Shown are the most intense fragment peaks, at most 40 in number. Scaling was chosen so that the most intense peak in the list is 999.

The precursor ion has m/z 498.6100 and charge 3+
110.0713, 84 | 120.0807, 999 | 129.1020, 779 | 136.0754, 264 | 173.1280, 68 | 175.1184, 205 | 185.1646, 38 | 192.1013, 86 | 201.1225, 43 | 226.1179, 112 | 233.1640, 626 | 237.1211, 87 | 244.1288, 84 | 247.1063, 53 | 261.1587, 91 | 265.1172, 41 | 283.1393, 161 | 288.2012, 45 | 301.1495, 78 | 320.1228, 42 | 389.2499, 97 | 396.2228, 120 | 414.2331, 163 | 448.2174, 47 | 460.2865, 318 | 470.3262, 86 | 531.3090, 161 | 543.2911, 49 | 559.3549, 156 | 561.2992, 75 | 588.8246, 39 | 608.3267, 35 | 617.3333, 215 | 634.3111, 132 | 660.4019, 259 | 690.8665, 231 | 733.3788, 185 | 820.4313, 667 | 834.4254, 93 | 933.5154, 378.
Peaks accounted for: 120.0807 is imm. F, 173.1280 is int TV-CO, 175.1184 is y1+, 201.1225 is int TV, 233.1640 is a2+, 244.1288 is int DK, 261.1587 is b2+, 288.2012 is y2+, 301.1495 is int GDK, 320.1228 is int FGD, 389.2499 is y3+, 414.2331 is int GDKL, 448.2174 is int FGDK, 460.2865 is y4+, 531.3090 is y9++, 543.2911 is b5-H2O+, 559.3549 is y5+, 561.2992 is b5+, 588.8246 is y10++, 608.3267 is y11-H2O++, 617.3333 is y11++, 660.4019 is y6+, 690.8665 is y12++, 820.4313 is y7+, 933.5154 is y8+
Proposed peptides:
* LFGDKLC(cam)TVATLR: 99%
Precursor mass error: +0.7 ppm
From protein: Albumin (ALB, P02768)
Position in protein: 93-105

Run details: Sampled organism(s): Homo sapiens. Conditions of this sample: material: urine; clinical group: healthy; extract: protein fraction (ultrafiltration retentate, digested); fraction: fraction 6; method: LC-MS/MS, Q Exactive. For these spectra the fragmentation method was HCD.